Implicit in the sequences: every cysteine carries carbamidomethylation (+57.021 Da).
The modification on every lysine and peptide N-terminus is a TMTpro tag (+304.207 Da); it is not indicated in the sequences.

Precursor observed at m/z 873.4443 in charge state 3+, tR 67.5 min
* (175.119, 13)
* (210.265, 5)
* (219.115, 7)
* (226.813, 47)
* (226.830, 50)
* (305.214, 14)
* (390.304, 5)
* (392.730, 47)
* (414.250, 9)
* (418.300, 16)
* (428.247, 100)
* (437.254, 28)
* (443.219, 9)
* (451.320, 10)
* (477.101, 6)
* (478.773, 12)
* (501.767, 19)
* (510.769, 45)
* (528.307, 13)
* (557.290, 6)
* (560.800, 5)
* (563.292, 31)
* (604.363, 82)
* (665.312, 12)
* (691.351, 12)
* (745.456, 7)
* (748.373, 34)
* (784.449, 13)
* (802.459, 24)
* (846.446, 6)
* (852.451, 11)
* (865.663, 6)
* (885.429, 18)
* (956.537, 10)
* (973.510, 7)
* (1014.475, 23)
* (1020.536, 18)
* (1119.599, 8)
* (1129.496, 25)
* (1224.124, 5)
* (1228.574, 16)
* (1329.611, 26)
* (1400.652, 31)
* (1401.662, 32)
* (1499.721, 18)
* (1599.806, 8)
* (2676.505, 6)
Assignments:
- 175.119: y1 +R
- 563.292: y4 +PYQ
- 691.351: y5 +Q
- 748.373: y6 +G
- 885.429: y7 +H
- 443.219: y7 2+
- 1014.475: y8 +E
- 1129.496: y9 +D
- 1228.574: y10 +V
- 1329.611: y11 +T
- 665.312: y11 2+
- 1400.652: y12 +A
- 1499.721: y13 +V
- 418.300: b1 +L
- 604.363: b3 +AD
- 802.459: b5 +PT
- 1020.536: b7 +AM(+15.99)
- 1119.599: b8 +V
- 784.449: b5-H2O
- 956.537: b7-CH4SO
- 390.304: a1
- 305.214: intact tag
- 1401.662: y12 iso1
Sequence: LADPTAM(+15.99)VVATVDEHGQPYQR, probability 99%
PTMs: oxidation on M7
Calculated mass: 2617.3131 Da
Share of listed intensity explained: 51%
Bonds covered: 15 of 20
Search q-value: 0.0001
Precursor neutral mass: 2617.311 Da
Order not shown by the fragments: A2-D3, P4-T5, A6-M7, P18-Q20

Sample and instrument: Protease: trypsin. Data were collected on Orbitrap Fusion Lumos.